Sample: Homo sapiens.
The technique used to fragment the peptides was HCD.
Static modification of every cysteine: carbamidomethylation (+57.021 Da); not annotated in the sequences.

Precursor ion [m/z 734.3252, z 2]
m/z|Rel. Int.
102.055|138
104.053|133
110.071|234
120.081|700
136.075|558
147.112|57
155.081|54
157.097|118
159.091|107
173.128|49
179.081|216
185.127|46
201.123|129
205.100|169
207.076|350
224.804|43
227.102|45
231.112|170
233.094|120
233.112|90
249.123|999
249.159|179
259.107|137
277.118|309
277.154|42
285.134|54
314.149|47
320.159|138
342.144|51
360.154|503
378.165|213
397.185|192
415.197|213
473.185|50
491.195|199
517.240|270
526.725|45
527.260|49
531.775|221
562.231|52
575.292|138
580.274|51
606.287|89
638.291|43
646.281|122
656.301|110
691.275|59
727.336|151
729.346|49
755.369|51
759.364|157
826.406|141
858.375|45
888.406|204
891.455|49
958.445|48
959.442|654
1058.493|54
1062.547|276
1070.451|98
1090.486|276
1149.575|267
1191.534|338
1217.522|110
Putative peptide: EFTMAEIEHFVD, firm
Molecular formula: C66H94N14O22S
Theoretical neutral mass: 1466.6388 Da
Intensity explained: 58%
Bonds covered: 8 of 11
Protein match: Glycine--tRNA ligase (GARS1, P41250)
Protein's organism: Homo sapiens
Observed mass: 1466.636 Da
Order not shown by the fragments: E1-F2, H9-F10, V11-D12
Matched peaks: y2+ +VD at 233.112, y4+ +HF at 517.240, y5+ +E at 646.281, y6+ +I at 759.364, y7+ +E at 888.406, y8+ +A at 959.442, y9+ +M at 1090.486, y10+ +T at 1191.534, b2+ +EF at 277.118, b3+ +T at 378.165, b2-H2O+ at 259.107, b3-H2O+ at 360.154, b4-H2O+ at 491.195, b5-H2O+ at 562.231, b6-H2O+ at 691.275, b9-H2O+ at 1070.451, b10-H2O+ at 1217.522, a1+ at 102.055, a2+ at 249.123, TM-CO internal at 205.100, TM internal at 233.094, HF internal at 285.134, IEHF internal at 527.260, imm. M at 104.053, imm. H at 110.071, imm. F at 120.081